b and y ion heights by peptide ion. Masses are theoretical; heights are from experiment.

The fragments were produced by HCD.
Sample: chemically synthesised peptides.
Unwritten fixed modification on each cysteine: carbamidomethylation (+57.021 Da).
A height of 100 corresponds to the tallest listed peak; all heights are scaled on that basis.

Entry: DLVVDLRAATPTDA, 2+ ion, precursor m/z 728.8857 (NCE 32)
205.082; 19 <y2>
229.118; 99 <b2>
306.130; 15 <y3>
328.187; 43 <b3>
403.182; 100 <y4>
504.230; 25 <y5>
542.282; 4 <b5>
802.405; 7 <y8>
811.467; 8 <b7>
882.504; 6 <b8>
915.489; 31 <y9>
953.541; 40 <b9>
1030.516; 33 <y10>
1054.589; 83 <b10>
1129.585; 52 <y11>
1228.653; 9 <y12>
1252.690; 7 <b12>

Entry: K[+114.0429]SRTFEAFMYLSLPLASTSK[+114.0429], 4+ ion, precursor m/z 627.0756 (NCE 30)
261.156; 16 <y1>
330.177; 2 <b2>
348.188; 19 <y2>
409.224; 40 <y7^2>
432.222; 3 <b6^2>
449.235; 9 <y3>
465.766; 2 <y8^2>
467.741; 7 <b7^2>
496.915; 2 <b11^3>
525.926; 4 <b12^3>
536.267; 13 <y4>
541.275; 42 <b8^2>
606.795; 72 <b9^2>
607.305; 68 <y5>
688.327; 67 <b10^2>
720.389; 7 <y6>
734.394; 2 <b5>
744.869; 21 <b11^2>
788.385; 21 <b12^2>
817.441; 100 <y7>
821.929; 3 <y14^2>
844.927; 4 <b13^2>
863.437; 5 <b6>
930.525; 5 <y8>
934.474; 10 <b7>
1017.557; 6 <y9>
1081.542; 16 <b8>
1212.583; 22 <b9>

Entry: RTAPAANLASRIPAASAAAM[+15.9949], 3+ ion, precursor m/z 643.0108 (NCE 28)
166.053; 77 <y1>
237.090; 59 <y2>
308.127; 15 <y3>
341.685; 2 <b7^2>
379.165; 4 <y4>
398.227; 5 <b8^2>
433.746; 4 <b9^2>
466.197; 3 <y5>
537.234; 1 <y6>
555.312; 9 <b11^2>
568.320; 1 <b6>
611.854; 22 <b12^2>
682.363; 5 <b7>
695.899; 10 <b14^2>
705.324; 5 <y8>
731.418; 21 <b15^2>
774.934; 20 <b16^2>
795.447; 2 <b8>
810.452; 53 <b17^2>
845.971; 100 <b18^2>
881.490; 98 <b19^2>
1061.541; 1 <y11>

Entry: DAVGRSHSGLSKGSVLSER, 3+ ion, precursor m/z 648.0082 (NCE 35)
175.119; 29 <y1>
187.071; 16 <b2>
286.140; 3 <b3>
304.162; 2 <y2>
362.180; 10 <b7^2>
391.194; 9 <y3>
405.696; 12 <b8^2>
434.207; 43 <b9^2>
438.251; 13 <y8^2>
481.767; 9 <y9^2>
490.749; 14 <b10^2>
499.262; 5 <b5>
504.278; 17 <y4>
534.265; 11 <b11^2>
538.309; 2 <y10^2>
566.820; 3 <y11^2>
586.294; 5 <b6>
598.313; 14 <b12^2>
603.346; 12 <y5>
610.336; 10 <y12^2>
626.823; 11 <b13^2>
670.339; 4 <b14^2>
690.378; 21 <y6>
719.873; 3 <b15^2>
722.381; 2 <y14^2>
723.353; 12 <b7>
747.400; 100 <y7>
810.385; 4 <b8>
819.932; 2 <b17^2>
828.942; 11 <y16^2>
867.407; 9 <b9>
875.495; 17 <y8>
878.477; 8 <y17^2>
884.453; 1 <b18^2>
962.527; 22 <y9>
980.491; 10 <b10>
1067.523; 4 <b11>
1075.611; 2 <y10>
1132.632; 3 <y11>
1219.664; 2 <y12>

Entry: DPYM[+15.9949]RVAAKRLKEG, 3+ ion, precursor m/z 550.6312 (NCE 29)
213.087; 14 <b2>
425.200; 14 <b7^2>
637.872; 43 <y11^2>
719.403; 100 <y12^2>
723.406; 29 <b12^2>
801.494; 29 <y7>
872.531; 14 <y8>

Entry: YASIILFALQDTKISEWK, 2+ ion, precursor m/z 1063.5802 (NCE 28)
147.113; 7 <y1>
322.140; 29 <b3>
333.192; 61 <y2>
435.224; 52 <b4>
462.235; 12 <y3>
548.308; 56 <b5>
549.267; 57 <y4>
661.392; 28 <b6>
662.351; 27 <y5>
733.388; 13 <y12^2>
789.930; 34 <y13^2>
790.446; 53 <y6>
808.460; 11 <b7>
846.472; 31 <y14^2>
879.497; 27 <b8>
891.493; 31 <y7>
946.530; 40 <y16^2>
992.582; 14 <b9>
1006.520; 49 <y8>
1134.579; 81 <y9>
1247.663; 100 <y10>
1318.700; 98 <y11>
1465.769; 87 <y12>
1577.894; 13 <b14>
1578.853; 51 <y13>

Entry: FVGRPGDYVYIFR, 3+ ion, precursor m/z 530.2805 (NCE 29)
175.119; 4 <y1>
247.144; 5 <b2>
299.671; 2 <y4^2>
322.187; 6 <y2>
435.271; 9 <y3>
446.719; 4 <b8^2>
496.253; 2 <b9^2>
565.287; 2 <y9^2>
598.335; 31 <y4>
671.849; 100 <y11^2>
697.403; 5 <y5>
721.383; 32 <y12^2>
729.368; 10 <b7>
860.466; 4 <y6>
892.431; 14 <b8>
991.500; 5 <b9>
1129.568; 4 <y9>

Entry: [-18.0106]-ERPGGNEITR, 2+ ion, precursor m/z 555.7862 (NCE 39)
175.119; 43 <y1>
268.140; 79 <b2>
276.167; 8 <y2>
361.664; 5 <b7^2>
389.251; 15 <y3>
422.215; 53 <b4>
468.730; 5 <b9^2>
518.293; 5 <y4>
593.279; 11 <b6>
632.336; 4 <y5>
689.358; 12 <y6>
722.322; 46 <b7>
746.379; 31 <y7>
835.406; 10 <b8>
843.432; 100 <y8>
936.453; 5 <b9>